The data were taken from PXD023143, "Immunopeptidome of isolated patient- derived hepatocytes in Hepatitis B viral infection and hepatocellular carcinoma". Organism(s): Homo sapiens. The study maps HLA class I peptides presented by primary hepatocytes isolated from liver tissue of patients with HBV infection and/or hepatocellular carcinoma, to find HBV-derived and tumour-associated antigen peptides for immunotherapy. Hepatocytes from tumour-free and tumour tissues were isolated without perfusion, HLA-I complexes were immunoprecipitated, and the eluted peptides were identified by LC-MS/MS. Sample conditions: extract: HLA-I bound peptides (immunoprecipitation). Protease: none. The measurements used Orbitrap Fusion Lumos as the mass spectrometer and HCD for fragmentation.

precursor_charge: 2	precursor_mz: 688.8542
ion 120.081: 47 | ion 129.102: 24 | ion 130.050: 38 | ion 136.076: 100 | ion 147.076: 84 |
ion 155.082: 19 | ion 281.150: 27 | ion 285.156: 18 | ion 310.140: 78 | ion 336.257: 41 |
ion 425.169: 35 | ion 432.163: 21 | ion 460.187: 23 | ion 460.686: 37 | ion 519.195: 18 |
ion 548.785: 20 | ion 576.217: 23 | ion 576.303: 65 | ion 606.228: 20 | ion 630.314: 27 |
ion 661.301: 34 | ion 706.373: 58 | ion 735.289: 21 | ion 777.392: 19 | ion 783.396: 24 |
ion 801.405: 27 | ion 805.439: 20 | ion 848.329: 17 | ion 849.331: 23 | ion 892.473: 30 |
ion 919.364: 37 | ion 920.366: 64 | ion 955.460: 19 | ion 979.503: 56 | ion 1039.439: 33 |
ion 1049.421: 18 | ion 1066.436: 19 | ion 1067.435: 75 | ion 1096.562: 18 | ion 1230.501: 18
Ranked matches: {"YPFHKQPPTYV": "90%"}
Molecular formula: C68H93N15O16
Theoretical neutral mass: 1375.6925 Da
Matched intensity: 25%
Bond coverage: 3 of 10
Protein match: Lipase maturation factor 2 (LMF2, Q9BU23)
Observed mass: 1375.694 Da
Interpreted peaks:
  120.081 immonium F
  136.076 immonium Y
  281.150 y2
  548.785 b9^2+
  576.303 y5
  630.314 b10^2+
  783.396 b6-18
  801.405 b6
  1096.562 b9